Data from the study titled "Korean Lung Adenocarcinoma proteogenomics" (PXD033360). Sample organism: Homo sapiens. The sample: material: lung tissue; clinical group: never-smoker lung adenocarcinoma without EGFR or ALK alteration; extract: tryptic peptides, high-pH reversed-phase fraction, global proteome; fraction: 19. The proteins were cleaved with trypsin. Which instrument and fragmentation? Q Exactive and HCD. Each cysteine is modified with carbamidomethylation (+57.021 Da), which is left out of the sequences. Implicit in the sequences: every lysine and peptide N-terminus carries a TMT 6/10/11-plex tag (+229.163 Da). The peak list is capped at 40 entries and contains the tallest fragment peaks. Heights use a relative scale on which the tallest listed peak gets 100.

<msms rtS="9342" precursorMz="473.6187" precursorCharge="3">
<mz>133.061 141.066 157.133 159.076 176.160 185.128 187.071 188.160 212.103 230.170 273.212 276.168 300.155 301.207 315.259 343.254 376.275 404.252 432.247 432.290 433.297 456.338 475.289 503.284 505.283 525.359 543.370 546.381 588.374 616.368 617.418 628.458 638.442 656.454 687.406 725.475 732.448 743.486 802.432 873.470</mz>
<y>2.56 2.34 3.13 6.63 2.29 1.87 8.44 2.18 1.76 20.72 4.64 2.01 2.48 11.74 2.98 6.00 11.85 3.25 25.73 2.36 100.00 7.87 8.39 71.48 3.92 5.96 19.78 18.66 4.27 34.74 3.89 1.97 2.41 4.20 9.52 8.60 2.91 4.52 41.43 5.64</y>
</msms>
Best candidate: AMAIADALGK
Estimated probability: 0.99
Modifications: only the fixed ones; Elemental formula: C57[13C]8H113N13[15N]2O17S; Calculated monoisotopic mass: 1417.8369 Da; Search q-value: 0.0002; Order not shown by the fragments: none
Fragment matches:
int AI-CO 157.133
int AD-CO 159.076
int AI 185.128
int AD 187.071
intact tag 230.170
a1 273.212
int IAD 300.155
b1 301.207
y1 376.275
a2 404.252
b2 432.247
y2 433.297
a3 475.289
b3 503.284
y3 546.381
a4 588.374
b4 616.368
y4 617.418
b5 687.406
y5 732.448
b6 802.432
b7 873.470